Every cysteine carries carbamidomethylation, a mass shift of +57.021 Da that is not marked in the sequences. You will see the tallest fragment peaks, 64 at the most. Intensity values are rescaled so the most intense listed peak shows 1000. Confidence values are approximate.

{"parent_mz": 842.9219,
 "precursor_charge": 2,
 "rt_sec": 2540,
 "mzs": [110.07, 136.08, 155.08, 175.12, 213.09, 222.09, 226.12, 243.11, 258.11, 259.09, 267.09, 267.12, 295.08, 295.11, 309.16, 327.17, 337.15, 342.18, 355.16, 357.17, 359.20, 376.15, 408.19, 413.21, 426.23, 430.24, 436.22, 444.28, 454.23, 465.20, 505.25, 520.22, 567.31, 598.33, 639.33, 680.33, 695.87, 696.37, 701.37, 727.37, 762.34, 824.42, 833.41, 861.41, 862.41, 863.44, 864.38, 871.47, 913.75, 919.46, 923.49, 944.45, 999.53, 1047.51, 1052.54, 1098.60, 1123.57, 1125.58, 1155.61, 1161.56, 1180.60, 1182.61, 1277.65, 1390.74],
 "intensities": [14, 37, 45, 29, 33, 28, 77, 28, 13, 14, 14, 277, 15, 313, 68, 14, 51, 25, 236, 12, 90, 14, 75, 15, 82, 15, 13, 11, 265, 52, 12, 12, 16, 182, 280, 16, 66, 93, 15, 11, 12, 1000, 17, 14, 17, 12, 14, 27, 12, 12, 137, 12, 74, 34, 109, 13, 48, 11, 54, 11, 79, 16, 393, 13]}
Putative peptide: MYLPGAEVPEPAAPSR
Assignment confidence: 0.99
Monoisotopic mass: 1683.8290 Da
Intensity explained: 82%
Neutral mass: 1683.829 Da
Residues whose order the peaks leave open: M1-Y2, P11-A12, P14-S15
What each peak is: 136.08 imm Y, 155.08 int PG, 175.12 y(1), 226.12 int PGA, 258.11 int GAE, 267.12 a(2), 295.11 b(2), 327.17 int AAPS, 342.18 y(3)-NH3, 355.16 int PGAE, 357.17 int GAEV, 359.20 y(3), 408.19 b(3), 413.21 y(4)-NH3, 430.24 y(4), 454.23 int PGAEV, 505.25 b(4), 598.33 y(6), 639.33 y(13)++, 695.87 y(14)++, 696.37 y(14)++ iso1, 727.37 y(7), 824.42 y(8), 861.41 b(8), 923.49 y(9), 1052.54 y(10), 1123.57 y(11), 1180.60 y(12), 1277.65 y(13), 1390.74 y(14)

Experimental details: The biological material was derived from Homo sapiens. Fragmentation was done with HCD.